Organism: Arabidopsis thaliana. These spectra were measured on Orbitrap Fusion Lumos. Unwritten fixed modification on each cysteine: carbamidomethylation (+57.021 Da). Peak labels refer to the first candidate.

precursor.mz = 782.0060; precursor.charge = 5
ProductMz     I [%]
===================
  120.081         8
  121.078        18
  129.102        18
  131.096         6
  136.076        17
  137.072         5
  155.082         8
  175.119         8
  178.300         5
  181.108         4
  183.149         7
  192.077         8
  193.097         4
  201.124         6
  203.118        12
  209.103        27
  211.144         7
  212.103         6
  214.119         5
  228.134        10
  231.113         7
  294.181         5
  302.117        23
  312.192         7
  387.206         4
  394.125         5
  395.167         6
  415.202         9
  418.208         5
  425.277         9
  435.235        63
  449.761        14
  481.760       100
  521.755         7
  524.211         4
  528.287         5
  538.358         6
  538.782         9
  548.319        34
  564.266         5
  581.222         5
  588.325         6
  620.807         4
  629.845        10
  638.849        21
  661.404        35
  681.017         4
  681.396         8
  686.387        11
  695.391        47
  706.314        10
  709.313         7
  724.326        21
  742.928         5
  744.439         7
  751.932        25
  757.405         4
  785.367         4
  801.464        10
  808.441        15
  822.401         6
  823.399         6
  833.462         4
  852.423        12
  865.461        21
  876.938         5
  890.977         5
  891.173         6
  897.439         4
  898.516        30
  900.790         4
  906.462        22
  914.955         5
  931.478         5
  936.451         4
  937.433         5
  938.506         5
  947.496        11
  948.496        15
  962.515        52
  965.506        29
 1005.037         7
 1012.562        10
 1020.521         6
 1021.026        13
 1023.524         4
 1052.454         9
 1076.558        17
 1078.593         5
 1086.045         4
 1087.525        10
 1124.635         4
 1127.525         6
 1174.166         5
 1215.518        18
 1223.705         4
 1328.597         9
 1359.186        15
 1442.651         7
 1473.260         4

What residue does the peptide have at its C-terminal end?
Arginine, R.

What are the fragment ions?
* 175.119 = y(1) +R
* 435.235 = y(3) +PY
* 548.319 = y(4) +I
* 661.404 = y(5) +I
* 808.441 = y(6) +M(+15.99)
* 865.461 = y(7) +G
* 962.515 = y(8) +P
* 481.760 = y(8)++
* 1076.558 = y(9) +N
* 538.782 = y(9)++
* 209.103 = b(2) +AH
* 395.167 = b(4) +GE
* 524.211 = b(5) +E
* 724.326 = b(7) +TV
* 852.423 = b(8) +K
* 965.506 = b(9) +I
* 588.325 = b(11)++ +PL
* 638.849 = b(12)++ +T
* 695.391 = b(13)++ +L
* 751.932 = b(14)++ +I
* 833.462 = b(15)++ +Y
* 890.977 = b(16)++ +D
* 948.496 = b(17)++ +D
* 1005.037 = b(18)++ +I
* 1359.186 = b(24)++
* 906.462 = b(24)+++
* 418.208 = y(3)-NH3
* 744.439 = y(6)-CH4SO
* 801.464 = y(7)-CH4SO
* 898.516 = y(8)-CH4SO
* 449.761 = y(8)-CH4SO++
* 1012.562 = y(9)-CH4SO
* 706.314 = b(7)-H2O
* 947.496 = b(9)-H2O
* 629.845 = b(12)-H2O++
* 686.387 = b(13)-H2O++
* 742.928 = b(14)-H2O++
* 181.108 = a(2)
* 155.082 = internal PG
* 183.149 = internal IP-CO
* 201.124 = internal TV
* 211.144 = internal IP
* 212.103 = internal NP
* 228.134 = internal IN
* 294.181 = internal PLT-H2O
* 302.117 = internal PGM(+15.99)
* 312.192 = internal PLT
* 394.125 = internal YDD
* 415.202 = internal PGM(+15.99)I
* 425.277 = internal IPLT
* 528.287 = internal PGM(+15.99)II
* 538.358 = internal PLTLI
* 136.076 = immonium Y

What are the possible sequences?
AHGEETVKIPLTLIYDDIKSTYNDINPGM(+15.99)IIPYR - 0.99

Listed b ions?
b2, b4, b5, b7, b8, b9, b11, b12, b13, b14, b15, b16, b17, b18 and b24.

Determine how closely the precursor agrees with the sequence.
A theoretical m/z of 782.0057 puts the error at +0.4 ppm.

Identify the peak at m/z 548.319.
m/z 548.319 is identified as y(4), representing the last 4 residues (IPYR), charge 1+.

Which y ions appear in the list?
y1, y3, y4, y5, y6, y7, y8 and y9.